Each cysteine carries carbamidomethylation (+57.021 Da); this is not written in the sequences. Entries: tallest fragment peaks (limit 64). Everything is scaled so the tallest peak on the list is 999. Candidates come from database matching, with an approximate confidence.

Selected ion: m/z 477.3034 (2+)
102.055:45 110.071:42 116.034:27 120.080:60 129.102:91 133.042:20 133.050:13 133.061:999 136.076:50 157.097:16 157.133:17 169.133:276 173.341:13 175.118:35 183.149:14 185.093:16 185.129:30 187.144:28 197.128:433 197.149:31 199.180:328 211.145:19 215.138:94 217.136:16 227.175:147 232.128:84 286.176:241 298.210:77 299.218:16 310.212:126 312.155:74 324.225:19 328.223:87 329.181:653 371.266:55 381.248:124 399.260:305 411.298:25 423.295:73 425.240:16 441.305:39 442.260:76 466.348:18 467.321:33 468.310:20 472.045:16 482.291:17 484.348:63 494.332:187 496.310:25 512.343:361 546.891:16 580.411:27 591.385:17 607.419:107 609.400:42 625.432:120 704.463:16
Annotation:
ion	m/z
y1 +N	133.061
y2 +V	232.128
y3 +P	329.181
y4 +I	442.260
b2 +LI	227.175
b3 +T	328.223
b4 +L	441.305
b5 +A	512.343
b6 +I	625.432
y1-NH3	116.034
y3-NH3	312.155
y4-NH3	425.240
b3-H2O	310.212
b4-H2O	423.295
b5-H2O	494.332
b6-H2O	607.419
b7-H2O	704.463
a2	199.180
a5	484.348
internal-LA-CO	157.133
internal-PV-CO	169.133
internal-IP-CO	183.149
internal-LA	185.129
internal-IT-CO	187.144
internal-PV	197.128
internal-IP	211.145
internal-IT	215.138
internal-TLA	286.176
internal-LAI	298.210
internal-AIPV	381.248
internal-ITLA	399.260
Best candidate: LITLAIPVN 99%
Molecular formula: C45H80N10O12
Theoretical neutral mass: 952.5957 Da
Error: -3.6 ppm
Backbone bonds with an ion: 7 of 8
Termini: one end was not made by the enzyme

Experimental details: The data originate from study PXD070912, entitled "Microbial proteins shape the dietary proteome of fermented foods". Metaproteomic survey of 17 fermented foods, each analysed in triplicate, to measure how much microbial protein contributes to the food proteome. This subset holds three tempeh runs. Conditions of this sample: material: tempeh; extract: SDS lysate, S-Trap tryptic peptides. Protein digestion was performed with trypsin. How were the spectra acquired? On Orbitrap Exploris 480, using HCD.